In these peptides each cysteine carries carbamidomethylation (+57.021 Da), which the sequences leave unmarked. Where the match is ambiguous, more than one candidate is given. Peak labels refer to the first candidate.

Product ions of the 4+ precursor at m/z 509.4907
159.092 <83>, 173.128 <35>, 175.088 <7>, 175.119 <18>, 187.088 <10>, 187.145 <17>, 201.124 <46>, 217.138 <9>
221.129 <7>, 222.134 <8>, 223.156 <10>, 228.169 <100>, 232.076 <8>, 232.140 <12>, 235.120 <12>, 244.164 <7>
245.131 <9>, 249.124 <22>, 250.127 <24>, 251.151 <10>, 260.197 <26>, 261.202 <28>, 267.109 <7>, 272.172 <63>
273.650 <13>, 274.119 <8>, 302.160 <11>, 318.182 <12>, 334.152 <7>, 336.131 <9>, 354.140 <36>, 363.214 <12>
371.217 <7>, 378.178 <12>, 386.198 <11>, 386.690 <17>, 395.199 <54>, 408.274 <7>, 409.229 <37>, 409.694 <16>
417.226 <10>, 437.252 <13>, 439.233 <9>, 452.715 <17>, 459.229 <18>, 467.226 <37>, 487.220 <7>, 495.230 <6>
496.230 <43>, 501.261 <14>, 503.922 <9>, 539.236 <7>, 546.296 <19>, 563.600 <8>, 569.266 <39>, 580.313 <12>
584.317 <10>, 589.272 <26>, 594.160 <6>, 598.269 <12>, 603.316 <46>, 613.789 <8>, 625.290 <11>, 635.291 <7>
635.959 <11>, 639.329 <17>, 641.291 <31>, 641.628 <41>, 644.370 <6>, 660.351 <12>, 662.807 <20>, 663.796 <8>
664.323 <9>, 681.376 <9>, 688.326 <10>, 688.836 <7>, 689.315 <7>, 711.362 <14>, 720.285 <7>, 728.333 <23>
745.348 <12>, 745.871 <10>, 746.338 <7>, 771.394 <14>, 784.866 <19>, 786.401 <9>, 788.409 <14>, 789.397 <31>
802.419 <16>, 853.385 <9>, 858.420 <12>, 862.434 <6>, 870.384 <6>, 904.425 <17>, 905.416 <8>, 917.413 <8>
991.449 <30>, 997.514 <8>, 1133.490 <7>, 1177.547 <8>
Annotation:
imm. W 159.09
a2 173.13
y1 175.12
b2 201.12
int LM-28 217.14
int HL-28 223.16
int HP 235.12
int LM 245.13
int HL 251.15
int EH 267.11
y2 272.17
y4^2+ 273.65
int WS 274.12
y5^2+ 302.16
int SEH-18 336.13
int SEH 354.14
y6-17^2+ 386.69
y6^2+ 395.20
y3 409.23
a4 439.23
y7^2+ 452.72
b4 467.23
y8-18^2+ 487.22
y8^2+ 496.23
y4 546.30
y13^3+ 569.27
b5 580.31
y9^2+ 589.27
y5 603.32
y15^3+ 641.29
y15^3+ M+1 641.63
y10^2+ 662.81
b6 711.36
y11^2+ 728.33
y12^2+ 784.87
y6 789.40
y13^2+ 853.39
b7 858.42
y7 904.43
y8 991.45
y9 1177.55
Putative IDs:
1. ISEHLMFWSDWGHHPR (confidence 0.99)
Calculated monoisotopic mass: 2033.9319 Da; Precursor mass error: +0.9 ppm; Share of listed intensity explained: 58%; Cleavages seen: 15 of 15; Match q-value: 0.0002; From protein: Low-density lipoprotein receptor-related protein 2 (LRP2, F6ZGI6)

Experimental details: The sample was taken from Equus caballus. Recorded for this sample: material: seminal plasma. Protein cleavage by trypsin. Acquired on Q Exactive HF with HCD.